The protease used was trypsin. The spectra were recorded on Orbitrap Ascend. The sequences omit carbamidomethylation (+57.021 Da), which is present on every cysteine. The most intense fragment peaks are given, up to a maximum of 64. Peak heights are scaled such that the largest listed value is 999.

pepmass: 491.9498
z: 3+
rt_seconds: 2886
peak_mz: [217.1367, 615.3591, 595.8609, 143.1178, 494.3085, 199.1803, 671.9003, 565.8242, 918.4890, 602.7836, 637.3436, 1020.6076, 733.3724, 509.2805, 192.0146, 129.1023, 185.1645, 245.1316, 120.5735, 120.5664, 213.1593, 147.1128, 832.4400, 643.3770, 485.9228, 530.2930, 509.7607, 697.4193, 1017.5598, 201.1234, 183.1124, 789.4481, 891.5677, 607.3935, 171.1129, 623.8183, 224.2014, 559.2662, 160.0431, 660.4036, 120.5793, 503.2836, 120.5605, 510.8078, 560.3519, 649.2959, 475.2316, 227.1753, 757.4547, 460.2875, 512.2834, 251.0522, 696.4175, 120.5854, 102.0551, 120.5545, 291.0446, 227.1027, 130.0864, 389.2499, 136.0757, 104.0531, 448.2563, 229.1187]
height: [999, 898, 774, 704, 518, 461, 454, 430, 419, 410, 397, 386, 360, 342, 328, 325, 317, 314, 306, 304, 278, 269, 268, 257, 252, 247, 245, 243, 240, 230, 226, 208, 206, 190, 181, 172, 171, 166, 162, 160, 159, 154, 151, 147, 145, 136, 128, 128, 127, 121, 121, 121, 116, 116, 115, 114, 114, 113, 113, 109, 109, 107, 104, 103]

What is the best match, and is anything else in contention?
MLVLVEESLANKK
Probability correct: 99%

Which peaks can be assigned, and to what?
102.0551,immonium E
104.0531,immonium M
129.1023,y1-H2O
130.0864,y1-NH3
147.1128,y1
217.1367,a2
245.1316,b2
389.2499,y3
460.2875,y4
509.2805,y9++
565.8242,y10++
615.3591,y11++
643.3770,y6-NH3
660.4036,y6
671.9003,y12++
789.4481,y7
918.4890,y8
1017.5598,y9